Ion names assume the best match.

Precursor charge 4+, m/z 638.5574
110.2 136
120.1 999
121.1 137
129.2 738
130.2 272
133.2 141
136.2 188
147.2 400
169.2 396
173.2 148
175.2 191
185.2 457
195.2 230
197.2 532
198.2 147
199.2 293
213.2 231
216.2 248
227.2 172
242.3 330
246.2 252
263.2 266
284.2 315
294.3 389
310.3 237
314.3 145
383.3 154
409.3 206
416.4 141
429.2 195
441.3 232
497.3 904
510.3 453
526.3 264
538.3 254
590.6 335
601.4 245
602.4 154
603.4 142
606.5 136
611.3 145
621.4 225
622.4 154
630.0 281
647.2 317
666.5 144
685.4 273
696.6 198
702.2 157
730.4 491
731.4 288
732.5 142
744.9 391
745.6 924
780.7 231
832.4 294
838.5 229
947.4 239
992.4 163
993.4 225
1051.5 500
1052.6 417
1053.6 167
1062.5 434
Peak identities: 110.2 (immonium H), 120.1 (immonium F), 129.2 (y(1)-18), 147.2 (y(1)), 195.2 (b(2)), 246.2 (y(2)), 294.3 (b(3)), 441.3 (b(4)), 526.3 (y(9)^2), 590.6 (y(10)^2), 601.4 (b(5)), 621.4 (b(11)-18^2), 647.2 (y(11)^2), 666.5 (y(6)), 696.6 (y(12)^2), 730.4 (b(6)), 731.4 (b(6) iso1), 744.9 (y(13)^2), 780.7 (y(14)^2), 832.4 (y(21)^3), 992.4 (b(8)), 1051.5 (y(9)), 1052.6 (y(9) iso1)
Match: GHVFC[Carbamidomethyl]EFDAPVIKPC[Carbamidomethyl]QSFGEVK, 99%
Monoisotopic mass: 2550.2036 Da
Matched intensity: 42%
Bonds covered: 15 of 21
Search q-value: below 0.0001
From protein: Uncharacterized protein (SPN3US_0117, G5DEL0)
Residues: 47-68
Order not shown by the fragments: F7-D8, P14-Q16, S17-E20

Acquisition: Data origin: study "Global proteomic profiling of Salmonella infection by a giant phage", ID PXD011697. Sample species: Salmonella phage SPN3US. Cells pelleted, boiled in SDS buffer, separated on 12% SDS-PAGE, each lane cut into six slices, reduced (TCEP), alkylated (iodoacetamide), trypsin digested in gel; HPLC-ESI-MS/MS on Orbitrap Fusion Lumos. Sample conditions: material: cells; medium: M9CA medium with glucose. Protease: trypsin. Analysis was carried out on Orbitrap Fusion Lumos. Low-resolution MS/MS; allow 0.5 m/z on fragment masses.